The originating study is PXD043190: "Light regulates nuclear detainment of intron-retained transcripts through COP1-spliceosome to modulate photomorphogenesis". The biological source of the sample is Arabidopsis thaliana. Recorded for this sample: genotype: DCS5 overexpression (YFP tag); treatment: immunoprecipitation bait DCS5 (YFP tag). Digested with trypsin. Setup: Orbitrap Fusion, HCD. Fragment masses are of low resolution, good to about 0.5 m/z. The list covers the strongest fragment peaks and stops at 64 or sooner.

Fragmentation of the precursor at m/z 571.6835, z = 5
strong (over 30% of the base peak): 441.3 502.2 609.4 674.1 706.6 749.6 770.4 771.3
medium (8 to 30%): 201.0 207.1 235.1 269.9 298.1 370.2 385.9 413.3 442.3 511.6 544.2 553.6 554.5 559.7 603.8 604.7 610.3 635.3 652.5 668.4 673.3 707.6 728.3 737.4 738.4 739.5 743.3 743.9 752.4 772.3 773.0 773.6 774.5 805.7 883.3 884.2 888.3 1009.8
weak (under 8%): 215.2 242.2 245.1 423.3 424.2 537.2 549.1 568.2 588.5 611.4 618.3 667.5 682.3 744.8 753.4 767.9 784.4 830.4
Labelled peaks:
269.9 b6²⁺
370.2 b4 or b8²⁺
423.3 b5-H2O
424.2 b5-NH3
441.3 b5
442.3 b5+i
544.2 y4
568.2 prec-H2O⁵⁺
609.4 b7
610.3 b7+i
618.3 b13-H2O²⁺
635.3 y16³⁺
673.3 y5
706.6 y18³⁺
737.4 y12²⁺
738.4 b8
739.5 b8+i
749.6 y19³⁺
770.4 y6
771.3 y6+i
805.7 y21³⁺
830.4 y14²⁺
883.3 y7
1009.8 y17²⁺
Interpretation: KAGLAPAEVDEDGKEINPHIPEYM[+15.9949]SK (prob. 99%)
Mass error: -1.5 ppm | Bonds covered: 12 of 25 | Measured neutral mass: 2853.381 Da | Order taken from the database: K1-A5, E11-D12, G13-K14, E15-H19, Y23-K26